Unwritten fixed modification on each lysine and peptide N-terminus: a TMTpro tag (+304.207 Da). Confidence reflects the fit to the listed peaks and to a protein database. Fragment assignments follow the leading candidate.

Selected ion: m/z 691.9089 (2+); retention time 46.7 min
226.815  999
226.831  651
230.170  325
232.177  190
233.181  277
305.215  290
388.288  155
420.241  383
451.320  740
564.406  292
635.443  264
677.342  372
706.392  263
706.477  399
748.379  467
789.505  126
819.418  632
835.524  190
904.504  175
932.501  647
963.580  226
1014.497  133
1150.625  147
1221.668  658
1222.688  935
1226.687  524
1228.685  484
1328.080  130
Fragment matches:
451.320,y_1 +K
564.406,y_2 +I
635.443,y_3 +A
706.477,y_4 +A
835.524,y_5 +E
963.580,y_7 +GA
420.241,b_1 +D
677.342,b_4 +GAE
748.379,b_5 +A
819.418,b_6 +A
932.501,b_7 +I
904.504,a_7
305.215,intact tag
Peptide: DGAEAAIK, probability 0.99
Precursor error: -2.2 ppm | Matched intensity: 46% | Backbone bonds with an ion: 6 of 7 | Organism: Bdellovibrio bacteriovorus | Observed mass: 1381.803 Da | Stretches of unproven order: G2-A3

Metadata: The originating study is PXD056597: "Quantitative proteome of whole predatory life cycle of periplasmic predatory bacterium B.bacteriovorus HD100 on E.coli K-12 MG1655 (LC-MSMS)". The sample derives from Bdellovibrio bacteriovorus HD100. Experimental condition: strain: HD100 and K-12 MG1655; material: cell pellet; genotype: wild type; medium: Ca/HEPES buffer. Proteolysis: trypsin. The instrument was Orbitrap Fusion Lumos.